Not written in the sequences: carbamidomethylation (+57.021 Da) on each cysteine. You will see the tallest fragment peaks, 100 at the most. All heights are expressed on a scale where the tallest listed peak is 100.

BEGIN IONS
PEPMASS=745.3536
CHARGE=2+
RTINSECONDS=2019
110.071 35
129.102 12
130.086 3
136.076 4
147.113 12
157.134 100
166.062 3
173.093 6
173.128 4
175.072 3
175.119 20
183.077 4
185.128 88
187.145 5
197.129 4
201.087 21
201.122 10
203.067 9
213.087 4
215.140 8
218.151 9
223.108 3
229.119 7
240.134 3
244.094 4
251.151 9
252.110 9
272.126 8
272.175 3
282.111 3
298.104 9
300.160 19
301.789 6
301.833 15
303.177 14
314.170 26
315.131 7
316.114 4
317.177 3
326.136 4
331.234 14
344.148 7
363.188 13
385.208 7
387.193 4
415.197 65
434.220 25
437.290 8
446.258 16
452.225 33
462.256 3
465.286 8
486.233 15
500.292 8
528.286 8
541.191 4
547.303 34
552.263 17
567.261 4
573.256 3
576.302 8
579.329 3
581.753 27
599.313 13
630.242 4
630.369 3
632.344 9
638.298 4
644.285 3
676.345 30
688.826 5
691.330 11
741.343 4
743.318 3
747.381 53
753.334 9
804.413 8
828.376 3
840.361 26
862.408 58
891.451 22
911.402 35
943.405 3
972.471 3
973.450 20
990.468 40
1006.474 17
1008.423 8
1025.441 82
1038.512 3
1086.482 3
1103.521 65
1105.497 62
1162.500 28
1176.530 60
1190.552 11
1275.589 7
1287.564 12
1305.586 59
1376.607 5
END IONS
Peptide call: LAEADQDAELMQR
Posterior probability: 0.99
Lower-ranked matches: none found
Modified residues: none
Formula: C60H100N18O24S
Calculated monoisotopic mass: 1488.6879 Da
Error: +3.2 ppm
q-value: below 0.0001
From protein: Kinesin motor domain-containing protein (SMACR_04212, A0A8S8ZIR7)
Position in protein: 682-694
Neutral mass: 1488.693 Da
Ion assignments:
175.119,y1+
303.177,y2+
434.220,y3+
547.303,y4+
676.345,y5+
747.381,y6+
862.408,y7+
990.468,y8+
1105.497,y9+
1176.530,y10+
1305.586,y11+
1376.607,y12+
185.128,b2+
314.170,b3+
385.208,b4+
743.318,b7+
943.405,b9+
973.450,y8-NH3+
1287.564,y11-H2O+
644.285,y11-H2O++
157.134,a2+
173.093,int. AE-CO
183.077,int. AE-H2O
201.087,int. AE
244.094,int. DQ
272.126,int. AEA
298.104,int. EAD-H2O
315.131,int. ADQ
316.114,int. EAD
Probably mixed in: ITIHNASWDYGGR (2+, m/z 745.36): b2+ 215.140, y4+ 452.225, b5+ 579.329, y6+ 753.334, y7+ 840.361, y8+ 911.402, y9+ 1025.441, y10+ 1162.500, y11+ 1275.589

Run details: The specimen is from Sordaria macrospora. Experimental condition: strain: R19027 (wild type); genotype: wild type; genome: PRJNA391581; material: mycelium; time: 7 days; medium: BMM liquid medium; method: trypsin digestion, pH 8. The peptides come from proteins digested with trypsin.